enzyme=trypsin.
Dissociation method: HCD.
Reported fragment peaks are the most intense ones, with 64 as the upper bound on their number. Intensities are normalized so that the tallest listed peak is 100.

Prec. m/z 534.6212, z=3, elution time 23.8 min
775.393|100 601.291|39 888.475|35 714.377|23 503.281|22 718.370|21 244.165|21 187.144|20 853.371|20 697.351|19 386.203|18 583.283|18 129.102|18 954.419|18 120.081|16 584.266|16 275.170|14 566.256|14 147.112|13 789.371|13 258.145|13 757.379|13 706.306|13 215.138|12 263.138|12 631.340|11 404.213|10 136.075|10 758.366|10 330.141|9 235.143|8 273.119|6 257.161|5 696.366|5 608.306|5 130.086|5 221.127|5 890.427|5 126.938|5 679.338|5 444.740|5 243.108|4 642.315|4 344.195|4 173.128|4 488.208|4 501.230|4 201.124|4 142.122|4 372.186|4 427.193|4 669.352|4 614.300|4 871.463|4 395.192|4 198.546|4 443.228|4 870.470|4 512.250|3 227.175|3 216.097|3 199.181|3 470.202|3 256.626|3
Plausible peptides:
  LSNQSAIIGSQVEQK	99%
Modifications: none | Elemental formula: C67H116N20O25 | Mass error: -0.2 ppm | Cleavages seen: 11 of 14 | Precursor neutral mass: 1600.842 Da
What each peak is:
- 147.112: y1
- 275.170: y2
- 404.213: y3
- 503.281: y4
- 631.340: y5
- 718.370: y6
- 775.393: y7
- 888.475: y8
- 444.740: y8++
- 201.124: b2
- 443.228: b4
- 601.291: b6
- 714.377: b7
- 129.102: y1-H2O
- 130.086: y1-NH3
- 257.161: y2-H2O
- 258.145: y2-NH3
- 386.203: y3-H2O
- 757.379: y7-H2O
- 758.366: y7-NH3
- 870.470: y8-H2O
- 512.250: b5-H2O
- 583.283: b6-H2O
- 584.266: b6-NH3
- 696.366: b7-H2O
- 697.351: b7-NH3
- 173.128: a2
- 199.181: int. II-CO
- 216.097: int. QS
- 227.175: int. II
- 243.108: int. NQ
- 273.119: int. GSQ
- 330.141: int. SNQ
- 372.186: int. GSQV